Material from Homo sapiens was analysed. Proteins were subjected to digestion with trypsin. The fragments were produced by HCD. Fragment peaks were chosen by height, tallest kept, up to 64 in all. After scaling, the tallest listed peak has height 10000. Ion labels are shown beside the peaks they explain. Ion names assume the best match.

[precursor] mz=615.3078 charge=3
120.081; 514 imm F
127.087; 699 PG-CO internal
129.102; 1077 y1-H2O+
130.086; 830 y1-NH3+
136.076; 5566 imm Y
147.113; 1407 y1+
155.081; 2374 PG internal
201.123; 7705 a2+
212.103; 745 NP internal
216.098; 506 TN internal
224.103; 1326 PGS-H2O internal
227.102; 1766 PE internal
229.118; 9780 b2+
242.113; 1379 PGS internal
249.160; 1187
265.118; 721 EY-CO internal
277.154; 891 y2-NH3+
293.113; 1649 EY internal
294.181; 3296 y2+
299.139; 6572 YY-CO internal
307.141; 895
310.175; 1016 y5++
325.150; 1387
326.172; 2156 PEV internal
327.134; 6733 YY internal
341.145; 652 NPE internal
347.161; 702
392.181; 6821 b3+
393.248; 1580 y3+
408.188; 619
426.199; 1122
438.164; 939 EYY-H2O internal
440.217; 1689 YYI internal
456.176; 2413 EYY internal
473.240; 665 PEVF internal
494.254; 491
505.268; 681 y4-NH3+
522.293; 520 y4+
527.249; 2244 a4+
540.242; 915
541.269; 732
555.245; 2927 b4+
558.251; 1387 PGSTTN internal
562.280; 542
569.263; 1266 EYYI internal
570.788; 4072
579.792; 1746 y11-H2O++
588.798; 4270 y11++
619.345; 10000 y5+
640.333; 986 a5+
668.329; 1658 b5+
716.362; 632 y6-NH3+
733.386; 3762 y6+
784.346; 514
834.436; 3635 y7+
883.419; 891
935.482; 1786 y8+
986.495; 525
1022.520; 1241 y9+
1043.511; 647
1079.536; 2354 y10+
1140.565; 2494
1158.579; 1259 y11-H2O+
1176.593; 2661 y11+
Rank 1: VEYYIPGSTTNPEVFK
Match probability: 0.99
PTMs: none
Formula: C86H126N18O27
Mass error: -1.3 ppm
Share of listed intensity explained: 87%
Backbone bonds with an ion: 14 of 15
Protein's organism: Homo sapiens